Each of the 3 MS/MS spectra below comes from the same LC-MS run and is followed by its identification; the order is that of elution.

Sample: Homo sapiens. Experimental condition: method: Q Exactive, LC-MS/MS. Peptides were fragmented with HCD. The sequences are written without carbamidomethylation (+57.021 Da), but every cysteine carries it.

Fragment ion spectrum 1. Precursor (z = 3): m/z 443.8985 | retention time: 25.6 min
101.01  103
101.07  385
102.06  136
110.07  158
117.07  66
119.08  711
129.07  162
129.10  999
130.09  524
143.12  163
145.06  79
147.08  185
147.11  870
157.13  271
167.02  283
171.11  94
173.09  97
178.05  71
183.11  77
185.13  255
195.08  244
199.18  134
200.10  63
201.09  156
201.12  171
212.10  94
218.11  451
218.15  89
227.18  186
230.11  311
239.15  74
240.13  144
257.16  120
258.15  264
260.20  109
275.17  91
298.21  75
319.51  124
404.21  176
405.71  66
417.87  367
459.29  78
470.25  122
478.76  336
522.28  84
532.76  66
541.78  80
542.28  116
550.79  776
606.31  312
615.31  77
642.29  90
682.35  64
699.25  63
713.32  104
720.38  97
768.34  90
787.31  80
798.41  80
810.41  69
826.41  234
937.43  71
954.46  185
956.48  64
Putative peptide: TQGSPERDALQK
Confidence in the match: very strong
Other possibilities: none
Modifications: none
Ion assignments:
ion	m/z
y1-H2O	129.10
y1	147.11
y10(2+)	550.79
y1-NH3	130.09
Imm-Q	101.07
y8(2+)	478.76
y11-NH3(2+)	606.31
b2	230.11
y2-NH3	258.15
Imm-E	102.06
y8-NH3(2+)	470.25
y2-H2O	257.16
y10-NH3(2+)	542.28
b2-H2O	212.10
y2	275.17
y9(2+)	522.28
y10-H2O(2+)	541.78
y4	459.29

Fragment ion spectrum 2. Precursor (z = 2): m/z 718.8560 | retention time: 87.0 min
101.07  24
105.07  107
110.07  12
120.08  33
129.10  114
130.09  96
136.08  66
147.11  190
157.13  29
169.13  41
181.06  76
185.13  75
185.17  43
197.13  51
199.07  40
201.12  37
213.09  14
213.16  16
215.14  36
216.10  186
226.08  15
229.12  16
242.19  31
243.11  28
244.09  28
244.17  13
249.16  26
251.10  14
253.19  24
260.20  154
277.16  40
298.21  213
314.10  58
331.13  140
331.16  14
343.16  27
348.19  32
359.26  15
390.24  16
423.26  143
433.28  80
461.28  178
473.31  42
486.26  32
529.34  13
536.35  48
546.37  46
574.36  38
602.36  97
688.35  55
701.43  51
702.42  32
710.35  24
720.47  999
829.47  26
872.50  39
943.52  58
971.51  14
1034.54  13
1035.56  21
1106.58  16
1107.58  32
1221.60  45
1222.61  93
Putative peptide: SQDYNQVENVIK
Confidence in the match: very strong
Other possibilities: none
Modifications: none
Ion assignments:
ion	m/z
y1	147.11
b2	216.10
y2	260.20
b3	331.13
y1-H2O	129.10
y5	602.36
y1-NH3	130.09
Imm-Y	136.08
b3-NH3	314.10
y8	943.52
y6	701.43
y10	1221.60
y4	473.31
b2-NH3	199.07
y2-H2O	242.19
int. VEN	343.16
y7	829.47
Imm-Q	101.07
p-NH3(2+)	710.35
y9	1106.58
y3	359.26

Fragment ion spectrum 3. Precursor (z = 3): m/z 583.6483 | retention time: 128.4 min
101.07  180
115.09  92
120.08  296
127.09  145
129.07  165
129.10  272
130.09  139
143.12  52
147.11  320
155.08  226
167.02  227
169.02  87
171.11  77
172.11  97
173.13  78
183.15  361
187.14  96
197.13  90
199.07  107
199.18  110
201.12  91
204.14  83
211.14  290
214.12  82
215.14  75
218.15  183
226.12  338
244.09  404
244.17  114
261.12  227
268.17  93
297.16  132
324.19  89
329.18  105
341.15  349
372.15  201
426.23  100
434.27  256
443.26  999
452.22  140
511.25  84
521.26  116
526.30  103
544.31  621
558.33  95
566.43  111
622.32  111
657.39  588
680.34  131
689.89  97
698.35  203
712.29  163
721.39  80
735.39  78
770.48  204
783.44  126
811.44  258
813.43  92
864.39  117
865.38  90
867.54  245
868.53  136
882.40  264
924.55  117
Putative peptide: AGDQPGADLGPLITPQAK
Confidence in the match: very strong
Other possibilities: none
Modifications: none
Ion assignments:
ion	m/z
y4	443.26
y5	544.31
y6	657.39
b3	244.09
int. PL-CO	183.15
int. DQP	341.15
int. QP	226.12
y1	147.11
int. PL	211.14
y1-H2O	129.10
b10	882.40
y8(2+)	434.27
y8	867.54
int. PG	155.08
y7	770.48
b4	372.15
y2	218.15
a2	101.07
b2	129.07
b8	712.29
int. PG-CO	127.09
y1-NH3	130.09
int. PQA	297.16
y9	924.55
b10-H2O	864.39
y3-NH3	329.18
y5-H2O	526.30
y4-NH3	426.23
int. IT-CO	187.14
int. LGP	268.17
y2-NH3	201.12
b10-NH3	865.38
int. IT-H2O	197.13
int. PGADLG	511.25
int. LG	171.11
int. IT	215.14
int. LG-CO	143.12